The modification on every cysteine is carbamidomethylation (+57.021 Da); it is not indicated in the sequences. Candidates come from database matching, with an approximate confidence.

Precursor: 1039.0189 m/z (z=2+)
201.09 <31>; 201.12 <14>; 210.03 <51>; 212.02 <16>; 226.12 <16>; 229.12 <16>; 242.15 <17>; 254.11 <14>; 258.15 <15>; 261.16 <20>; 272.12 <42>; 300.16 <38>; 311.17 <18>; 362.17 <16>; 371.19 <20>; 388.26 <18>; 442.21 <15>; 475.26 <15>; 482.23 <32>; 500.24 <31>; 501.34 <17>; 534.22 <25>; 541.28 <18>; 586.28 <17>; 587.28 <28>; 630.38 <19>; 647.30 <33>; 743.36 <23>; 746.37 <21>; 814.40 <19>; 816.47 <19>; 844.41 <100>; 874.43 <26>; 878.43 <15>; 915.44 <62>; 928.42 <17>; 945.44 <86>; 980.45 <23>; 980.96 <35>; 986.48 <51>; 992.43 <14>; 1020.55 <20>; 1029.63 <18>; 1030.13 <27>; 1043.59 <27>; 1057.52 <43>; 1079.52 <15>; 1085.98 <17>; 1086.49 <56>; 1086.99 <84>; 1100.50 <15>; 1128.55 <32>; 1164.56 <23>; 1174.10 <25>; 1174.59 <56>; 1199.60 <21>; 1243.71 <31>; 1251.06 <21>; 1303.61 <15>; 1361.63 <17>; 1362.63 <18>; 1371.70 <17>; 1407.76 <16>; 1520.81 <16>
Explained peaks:
ion	m/z
y2-NH3	258.15
y3	388.26
y4	501.34
y5	630.38
y6	816.47
y8	1043.59
y10	1243.71
y12	1520.81
Ranking:
#1 GNQQENYSINLWELLQK: probable, 90%
Modifications: none | Chemical formula: C92H141N25O30 | Precursor mass error: -2.1 ppm | Intensity explained: 9% | From protein: GumB protein (gumB, P73198) | Position in protein: 191-207 | Protein's organism: Synechocystis sp. | Measured neutral mass: 2076.023 Da
Further peaks fit a co-eluting peptide: QIEEAFGVSAAAPVGGMVMAAAAAAPAEAAEEK/3 at m/z 1039.18, with b2 242.15, b3 371.19, b4 500.24, y8 844.41, b8 874.43, y9 915.44, y10 986.48, y11 1057.52, y12 1128.55, y13 1199.60

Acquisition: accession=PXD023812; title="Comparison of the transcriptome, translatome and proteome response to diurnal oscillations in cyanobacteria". The biological material was derived from Synechocystis sp. PCC 6803 substr. GT-I. Experimental condition: strain: PCC 6803 substrain GT-I; material: cells; medium: BG-11; setting: turbidostat photobioreactor, artificial day-night light regime, 7% CO2. The protease here was trypsin. The fragmentation method was HCD, and the measurements were made on Q Exactive HF.